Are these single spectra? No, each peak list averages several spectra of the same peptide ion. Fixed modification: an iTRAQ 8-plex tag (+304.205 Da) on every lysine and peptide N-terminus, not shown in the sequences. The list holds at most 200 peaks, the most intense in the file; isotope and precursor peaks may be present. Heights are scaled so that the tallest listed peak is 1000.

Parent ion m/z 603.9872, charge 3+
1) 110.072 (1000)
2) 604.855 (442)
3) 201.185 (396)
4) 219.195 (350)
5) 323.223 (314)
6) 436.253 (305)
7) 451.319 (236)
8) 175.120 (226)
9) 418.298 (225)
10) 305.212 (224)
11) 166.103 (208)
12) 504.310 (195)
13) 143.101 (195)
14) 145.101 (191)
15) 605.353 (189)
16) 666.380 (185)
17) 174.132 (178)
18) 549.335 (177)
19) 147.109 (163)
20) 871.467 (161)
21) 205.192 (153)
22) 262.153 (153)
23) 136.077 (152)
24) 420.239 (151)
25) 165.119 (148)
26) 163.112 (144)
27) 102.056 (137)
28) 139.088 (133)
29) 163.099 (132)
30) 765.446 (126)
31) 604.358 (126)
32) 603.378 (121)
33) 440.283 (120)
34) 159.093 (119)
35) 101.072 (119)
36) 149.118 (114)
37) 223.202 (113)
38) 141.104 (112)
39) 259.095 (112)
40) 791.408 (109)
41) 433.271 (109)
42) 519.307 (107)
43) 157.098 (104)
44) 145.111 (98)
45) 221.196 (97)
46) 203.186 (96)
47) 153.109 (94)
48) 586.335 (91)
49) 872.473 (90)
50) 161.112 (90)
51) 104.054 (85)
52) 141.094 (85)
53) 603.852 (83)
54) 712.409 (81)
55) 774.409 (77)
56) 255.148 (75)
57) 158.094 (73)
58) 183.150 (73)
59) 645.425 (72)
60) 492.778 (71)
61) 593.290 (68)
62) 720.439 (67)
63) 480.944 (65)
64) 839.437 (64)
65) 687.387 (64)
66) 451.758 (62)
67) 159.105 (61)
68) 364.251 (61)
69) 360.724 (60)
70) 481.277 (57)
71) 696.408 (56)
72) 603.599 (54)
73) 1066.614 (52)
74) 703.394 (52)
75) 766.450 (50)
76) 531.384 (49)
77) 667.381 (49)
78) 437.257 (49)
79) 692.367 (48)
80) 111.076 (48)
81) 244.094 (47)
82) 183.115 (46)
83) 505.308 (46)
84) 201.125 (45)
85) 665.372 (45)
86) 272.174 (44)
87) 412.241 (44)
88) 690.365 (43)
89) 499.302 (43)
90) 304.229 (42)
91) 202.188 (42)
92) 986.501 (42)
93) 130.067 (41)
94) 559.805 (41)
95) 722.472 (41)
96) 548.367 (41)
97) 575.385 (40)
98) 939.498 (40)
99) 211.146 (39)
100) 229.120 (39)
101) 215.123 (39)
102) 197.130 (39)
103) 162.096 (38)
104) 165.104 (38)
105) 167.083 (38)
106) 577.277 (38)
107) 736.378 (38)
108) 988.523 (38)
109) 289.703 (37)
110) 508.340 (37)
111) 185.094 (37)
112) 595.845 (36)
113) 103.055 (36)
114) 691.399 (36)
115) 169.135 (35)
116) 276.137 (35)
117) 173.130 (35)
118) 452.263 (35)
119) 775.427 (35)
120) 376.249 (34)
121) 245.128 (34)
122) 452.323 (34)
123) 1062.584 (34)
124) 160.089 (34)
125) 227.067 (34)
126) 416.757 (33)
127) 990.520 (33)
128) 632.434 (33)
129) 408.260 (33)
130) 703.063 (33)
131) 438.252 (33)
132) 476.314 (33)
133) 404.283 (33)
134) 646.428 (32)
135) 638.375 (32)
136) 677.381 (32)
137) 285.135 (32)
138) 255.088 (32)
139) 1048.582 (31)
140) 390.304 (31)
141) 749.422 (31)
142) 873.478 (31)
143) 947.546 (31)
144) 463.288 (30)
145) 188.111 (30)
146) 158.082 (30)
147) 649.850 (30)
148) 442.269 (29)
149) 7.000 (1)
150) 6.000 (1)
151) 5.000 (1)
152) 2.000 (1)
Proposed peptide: MIFQDPSTSLNPR, 90%
Formula: C72[13C]7H128N21[15N]O24S | Share of listed intensity explained: 16% | Bonds covered: 11 of 12 | Protein: Putrescine export system ATP-binding protein SapF (sapF, P0AAH8) | Taxon: Escherichia coli | Order not shown by the fragments: L10-N11
Peak annotations: 101.072 (immonium Q); 104.054 (immonium M); 158.094 (y1-NH3); 175.120 (y1); 255.148 (y2-NH3); 272.174 (y2); 305.212 (intact tag); 408.260 (a1); 436.253 (b1); 437.257 (b1 isotope); 499.302 (y4); 549.335 (b2); 586.335 (y5); 687.387 (y6); 696.408 (b3); 774.409 (y7); 871.467 (y8); 872.473 (y8 isotope); 873.478 (y8 2nd isotope); 939.498 (b5); 986.501 (y9)

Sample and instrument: The sample under study is from Escherichia coli. Fragmentation = HCD.